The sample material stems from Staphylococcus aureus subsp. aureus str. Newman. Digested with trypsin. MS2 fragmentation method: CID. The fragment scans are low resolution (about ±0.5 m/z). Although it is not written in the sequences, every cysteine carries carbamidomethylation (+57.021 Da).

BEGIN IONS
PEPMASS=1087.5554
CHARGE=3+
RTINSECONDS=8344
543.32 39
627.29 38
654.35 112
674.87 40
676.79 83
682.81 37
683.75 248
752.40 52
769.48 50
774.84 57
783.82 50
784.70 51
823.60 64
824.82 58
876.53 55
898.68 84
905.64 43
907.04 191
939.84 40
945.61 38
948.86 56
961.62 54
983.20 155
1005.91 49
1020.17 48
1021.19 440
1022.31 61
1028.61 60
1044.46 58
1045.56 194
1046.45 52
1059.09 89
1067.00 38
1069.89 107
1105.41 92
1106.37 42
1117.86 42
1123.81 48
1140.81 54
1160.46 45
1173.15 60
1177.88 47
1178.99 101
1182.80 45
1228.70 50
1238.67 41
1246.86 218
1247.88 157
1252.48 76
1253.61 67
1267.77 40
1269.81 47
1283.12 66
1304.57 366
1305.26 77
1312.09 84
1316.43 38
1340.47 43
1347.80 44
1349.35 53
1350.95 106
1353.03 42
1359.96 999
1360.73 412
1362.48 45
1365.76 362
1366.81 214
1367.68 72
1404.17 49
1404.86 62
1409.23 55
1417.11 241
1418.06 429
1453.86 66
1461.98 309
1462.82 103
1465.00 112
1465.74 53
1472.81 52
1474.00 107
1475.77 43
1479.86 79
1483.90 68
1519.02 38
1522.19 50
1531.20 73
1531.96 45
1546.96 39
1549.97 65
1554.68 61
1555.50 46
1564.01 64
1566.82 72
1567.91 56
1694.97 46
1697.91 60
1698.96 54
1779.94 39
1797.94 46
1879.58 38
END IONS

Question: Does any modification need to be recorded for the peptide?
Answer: The answer is yes: a heavy SILAC label on K8, a heavy SILAC label on K20 and a heavy SILAC label on K29.

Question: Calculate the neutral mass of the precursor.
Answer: Take the m/z, subtract 1.00728, multiply what remains by 3, and you get 3259.644 Da.

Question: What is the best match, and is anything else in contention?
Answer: SINIDPEK[Label:13C(6)15N(2)]FAELVVMSNPSK[Label:13C(6)15N(2)]FEDAEDIAK[Label:13C(6)15N(2)], 0.99

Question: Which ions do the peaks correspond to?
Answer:
543.32  b5
654.35  y6
683.75  b12²⁺ or y12²⁺
898.68  y8 or y16²⁺
905.64  b8
907.04  y24³⁺
983.20  y26³⁺
1021.19  y27³⁺
1045.56  y9
1046.45  y9 iso1
1069.89  y19²⁺
1105.41  y20²⁺
1178.99  y21²⁺
1246.86  y22²⁺ or b22²⁺
1304.57  b23²⁺
1350.95  y24-H2O²⁺
1359.96  y24²⁺
1365.76  y12 or b12
1417.11  y25²⁺
1461.98  b26²⁺
1465.00  y26-H2O²⁺ or b13
1474.00  y26²⁺
1479.86  y13
1564.01  b14
1566.82  y14
1567.91  y14 iso1
1694.97  b15
1697.91  y15
1698.96  y15 iso1
1779.94  y16-NH3

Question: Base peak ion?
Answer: Peak at m/z 1359.96, assigned y24²⁺: the last 24 residues (PEKFAELVVMSNPSKFEDAEDIAK), charge 2+.

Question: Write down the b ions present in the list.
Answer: b5, b8, b14, b15, b23 and b26.

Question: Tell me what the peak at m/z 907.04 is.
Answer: The ion y24³⁺ gives the peak at m/z 907.04; it corresponds to the last 24 residues (PEKFAELVVMSNPSKFEDAEDIAK), charge 3+.

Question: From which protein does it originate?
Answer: Uncharacterized protein (NWMN_1196, A0A0H3KG60), residues 2 to 30.